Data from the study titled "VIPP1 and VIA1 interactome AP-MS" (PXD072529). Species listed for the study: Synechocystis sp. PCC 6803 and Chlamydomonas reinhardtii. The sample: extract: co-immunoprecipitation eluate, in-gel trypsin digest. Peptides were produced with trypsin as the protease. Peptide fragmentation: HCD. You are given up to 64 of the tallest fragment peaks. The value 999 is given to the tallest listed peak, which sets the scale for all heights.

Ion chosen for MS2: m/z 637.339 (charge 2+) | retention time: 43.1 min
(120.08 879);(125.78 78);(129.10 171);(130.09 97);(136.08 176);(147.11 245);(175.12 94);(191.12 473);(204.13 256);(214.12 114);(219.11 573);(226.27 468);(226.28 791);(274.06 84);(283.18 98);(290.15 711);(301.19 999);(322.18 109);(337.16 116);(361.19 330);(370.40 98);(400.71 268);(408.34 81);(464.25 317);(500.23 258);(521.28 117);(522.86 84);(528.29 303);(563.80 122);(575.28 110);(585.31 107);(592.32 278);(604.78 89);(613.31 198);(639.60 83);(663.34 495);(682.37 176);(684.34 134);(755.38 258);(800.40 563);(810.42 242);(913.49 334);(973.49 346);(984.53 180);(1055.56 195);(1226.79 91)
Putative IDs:
1) FAAAIHAQYPGK: 0.99
Chemical formula: C60H88N16O15
Calculated monoisotopic mass: 1272.6615 Da
Matched intensity: 75%
Backbone bonds with an ion: 11 of 11
Precursor neutral mass: 1272.663 Da
Assignments: 120.08 imm(F), 129.10 y1-H2O, 130.09 y1-NH3, 136.08 imm(Y), 147.11 y1, 191.12 a2, 204.13 y2, 214.12 internal-AAA, 219.11 b2, 283.18 y3-H2O, 290.15 b3, 301.19 y3, 322.18 internal-AIH, 337.16 internal-HAQ, 361.19 b4, 400.71 y7++, 464.25 y4, 500.23 internal-HAQY, 528.29 y10++, 563.80 y11++, 575.28 y5-NH3, 663.34 y6, 682.37 b7, 800.40 y7, 810.42 b8, 913.49 y8, 973.49 b9, 984.53 y9, 1055.56 y10